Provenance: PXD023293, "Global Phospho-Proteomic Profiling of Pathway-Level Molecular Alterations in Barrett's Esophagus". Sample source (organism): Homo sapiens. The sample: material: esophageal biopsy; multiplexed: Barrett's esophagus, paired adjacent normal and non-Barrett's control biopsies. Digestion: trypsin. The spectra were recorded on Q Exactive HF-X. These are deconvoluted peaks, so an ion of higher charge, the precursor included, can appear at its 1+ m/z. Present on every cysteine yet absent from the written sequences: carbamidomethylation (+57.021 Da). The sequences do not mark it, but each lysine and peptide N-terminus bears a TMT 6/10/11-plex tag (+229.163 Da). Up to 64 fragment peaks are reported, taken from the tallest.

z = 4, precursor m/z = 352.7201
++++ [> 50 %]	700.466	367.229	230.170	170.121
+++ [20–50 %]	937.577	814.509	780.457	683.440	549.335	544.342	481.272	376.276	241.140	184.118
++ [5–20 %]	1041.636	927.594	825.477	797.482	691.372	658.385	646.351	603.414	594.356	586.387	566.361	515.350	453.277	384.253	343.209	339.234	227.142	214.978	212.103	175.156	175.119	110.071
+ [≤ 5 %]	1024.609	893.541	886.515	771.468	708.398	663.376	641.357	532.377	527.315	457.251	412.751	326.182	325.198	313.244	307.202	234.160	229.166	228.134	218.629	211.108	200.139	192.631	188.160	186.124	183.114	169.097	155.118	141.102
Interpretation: HNLNPARK
How sure: firm, 99%
Lower-ranked matches: none found
Chemical formula: C56[13C]8H108N18[15N]2O15
Calculated monoisotopic mass: 1406.8512 Da
Bonds covered: 7 of 7
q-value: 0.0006
Observed mass: 1406.851 Da
Order not shown by the fragments: none
Assignments: 376.28 = y1; 532.38 = y2; 603.41 = y3; 700.47 = y4; 234.16 = y4+++; 814.51 = y5; 927.59 = y6; 1041.64 = y7; 367.23 = b1; 184.12 = b1++; 481.27 = b2; 241.14 = b2++; 594.36 = b3; 708.40 = b4; 515.35 = y2-NH3; 586.39 = y3-NH3; 683.44 = y4-NH3; 797.48 = y5-NH3; 1024.61 = y7-NH3; 691.37 = b4-NH3; 339.23 = a1; 453.28 = a2; 566.36 = a3; 141.10 = internal-PA-CO; 169.10 = internal-PA; 200.14 = internal-NL-CO; 212.10 = internal-NP; 228.13 = internal-NL; 325.20 = internal-PAR; 110.07 = immonium H; 230.17 = tag ion